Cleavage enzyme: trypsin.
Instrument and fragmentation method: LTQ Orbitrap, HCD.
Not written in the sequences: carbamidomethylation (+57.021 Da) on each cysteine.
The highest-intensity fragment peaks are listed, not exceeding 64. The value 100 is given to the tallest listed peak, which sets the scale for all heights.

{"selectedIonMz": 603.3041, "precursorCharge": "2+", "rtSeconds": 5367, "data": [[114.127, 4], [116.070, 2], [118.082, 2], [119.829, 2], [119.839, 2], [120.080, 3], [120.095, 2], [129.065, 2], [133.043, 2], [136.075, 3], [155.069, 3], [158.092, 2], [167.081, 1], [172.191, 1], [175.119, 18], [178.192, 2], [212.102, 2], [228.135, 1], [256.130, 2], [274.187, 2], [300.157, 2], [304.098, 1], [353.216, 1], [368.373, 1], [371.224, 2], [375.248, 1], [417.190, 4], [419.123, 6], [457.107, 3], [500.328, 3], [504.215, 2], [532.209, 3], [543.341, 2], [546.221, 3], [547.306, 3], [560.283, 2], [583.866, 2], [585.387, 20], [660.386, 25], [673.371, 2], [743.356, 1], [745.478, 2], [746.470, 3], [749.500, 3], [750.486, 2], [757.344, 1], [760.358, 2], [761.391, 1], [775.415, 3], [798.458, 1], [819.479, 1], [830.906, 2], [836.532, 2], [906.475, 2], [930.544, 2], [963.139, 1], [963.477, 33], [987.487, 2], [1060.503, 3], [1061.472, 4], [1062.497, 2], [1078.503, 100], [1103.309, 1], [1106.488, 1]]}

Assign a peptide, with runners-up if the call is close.
  (me2)-VDGMDILCVR - fairly confident

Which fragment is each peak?
- 175.119: y1
- 274.187: y2
- 547.306: y4
- 660.386: y5
- 775.415: y6
- 963.477: y8
- 1078.503: y9
- 300.157: b3
- 546.221: b5
- 158.092: y1-NH3
- 417.190: y3-NH3
- 1060.503: y9-H2O
- 1061.472: y9-NH3
- 304.098: internal DGM
- 419.123: internal DGMD
- 133.043: C(cam) immonium

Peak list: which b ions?
b3 and b5.

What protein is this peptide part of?
Pyruvate dehydrogenase E1 component subunit alpha, somatic form, mitochondrial (Pdha1, P35486), residues 254 to 263.

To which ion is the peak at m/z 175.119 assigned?
Ion y1 is the peak at m/z 175.119: the last residue (R), charge 1+.